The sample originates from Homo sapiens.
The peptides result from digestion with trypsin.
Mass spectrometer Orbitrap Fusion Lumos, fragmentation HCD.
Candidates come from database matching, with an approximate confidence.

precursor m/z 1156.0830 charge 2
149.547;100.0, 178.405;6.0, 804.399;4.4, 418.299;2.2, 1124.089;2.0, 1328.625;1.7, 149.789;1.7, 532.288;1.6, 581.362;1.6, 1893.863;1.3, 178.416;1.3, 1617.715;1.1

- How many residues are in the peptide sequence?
  17 residues.

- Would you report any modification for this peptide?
  Yes. Mods: a TMTpro tag on the N-terminus.

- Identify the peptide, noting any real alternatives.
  {"[+304.2071]-IYISSDYVFDGTNPPYR": "90%"}

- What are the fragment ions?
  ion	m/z
y4	532.29
y7	804.40
y11	1328.63
y14	1617.72
y16	1893.86
b1	418.30
b2	581.36

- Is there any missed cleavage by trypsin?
  No site was missed.